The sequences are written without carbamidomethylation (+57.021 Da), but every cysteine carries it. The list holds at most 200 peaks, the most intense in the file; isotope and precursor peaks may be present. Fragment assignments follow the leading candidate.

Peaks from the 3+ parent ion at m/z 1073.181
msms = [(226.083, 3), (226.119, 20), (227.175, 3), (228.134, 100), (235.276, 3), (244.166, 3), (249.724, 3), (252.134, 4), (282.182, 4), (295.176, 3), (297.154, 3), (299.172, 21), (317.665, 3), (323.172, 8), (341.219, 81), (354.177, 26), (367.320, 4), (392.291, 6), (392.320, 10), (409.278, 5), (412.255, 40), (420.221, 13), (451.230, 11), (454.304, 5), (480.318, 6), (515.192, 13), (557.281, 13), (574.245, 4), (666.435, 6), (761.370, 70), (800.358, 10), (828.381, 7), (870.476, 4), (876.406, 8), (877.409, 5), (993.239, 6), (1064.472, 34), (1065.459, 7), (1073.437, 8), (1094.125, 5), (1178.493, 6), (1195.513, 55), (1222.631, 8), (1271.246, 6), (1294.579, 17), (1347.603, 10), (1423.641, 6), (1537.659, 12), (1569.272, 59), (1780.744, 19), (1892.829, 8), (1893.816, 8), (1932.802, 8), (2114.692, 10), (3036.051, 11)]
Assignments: 420.221 [y4]; 557.281 [y5 +H]; 761.370 [y7 +GF]; 876.406 [y8 +D]; 1064.472 [y10 +ST]; 1195.513 [y11 +M]; 1294.579 [y12 +V]; 1423.641 [y13 +E]; 1537.659 [y14 +N]; 1780.744 [y16 +NE]; 228.134 [b2 +LN]; 341.219 [b3 +L]; 454.304 [b4 +I]; 1178.493 [y11-17]; 226.119 [int(APG)]; 227.175 [int(LI)]; 252.134 [int(PGP)]; 282.182 [int(IAP)]; 297.154 [int(PAQ)]; 323.172 [int(APGP)]; 354.177 [int(GPAQ)]; 412.255 [int(NLIA)]; 451.230 [int(PGPAQ)]; 877.409 [y8 isotope]
Sequence: LNLIAPGPAQSFDLNENEVMSTDGFHGTSR (90%)
Modified residues: none
Source protein: Protein kinase domain-containing protein (A0A3Q0KMT4)
Order not shown by the fragments: L1-N2, A5-L14, N15-E16, S21-T22, G24-F25, G27-R30

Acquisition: Sample species: Schistosoma mansoni. Experimental condition: material: esophageal fragment; time: adult, 45 days after mouse infection. Protease used: trypsin.